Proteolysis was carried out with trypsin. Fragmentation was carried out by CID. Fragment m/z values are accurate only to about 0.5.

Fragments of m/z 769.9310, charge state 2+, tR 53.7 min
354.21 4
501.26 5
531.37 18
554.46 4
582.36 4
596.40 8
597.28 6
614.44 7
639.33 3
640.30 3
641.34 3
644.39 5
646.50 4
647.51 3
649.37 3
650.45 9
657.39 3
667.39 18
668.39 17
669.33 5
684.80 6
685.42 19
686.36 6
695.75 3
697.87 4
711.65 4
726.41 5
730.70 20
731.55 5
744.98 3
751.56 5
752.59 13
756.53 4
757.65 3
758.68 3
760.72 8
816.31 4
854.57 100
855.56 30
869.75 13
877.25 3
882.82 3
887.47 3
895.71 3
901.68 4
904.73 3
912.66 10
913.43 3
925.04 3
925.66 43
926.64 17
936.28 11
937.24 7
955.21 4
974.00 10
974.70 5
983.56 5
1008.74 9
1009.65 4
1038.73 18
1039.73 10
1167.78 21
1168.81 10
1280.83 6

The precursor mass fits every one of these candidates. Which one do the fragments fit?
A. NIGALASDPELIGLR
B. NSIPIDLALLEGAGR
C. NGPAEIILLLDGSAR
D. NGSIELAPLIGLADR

Candidate D: NGSIELAPLIGLADR. Tally of matched b and y ions: 1 for A, 3 for B, 4 for C and 15 for D.

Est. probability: 0.99
Peak assignments: 531.37 y5+; 644.39 y6+; 854.57 y8+; 925.66 y9+; 1038.73 y10+; 1167.78 y11+; 1280.83 y12+; 501.26 b5+; 614.44 b6+; 685.42 b7+; 895.71 b9+; 1008.74 b10+; 354.21 b4-H2O+; 596.40 b6-H2O+; 667.39 b7-H2O+; 686.36 b7+ iso1; 855.56 y8+ iso1; 926.64 y9+ iso1; 1009.65 b10+ iso1; 1039.73 y10+ iso1; 1168.81 y11+ iso1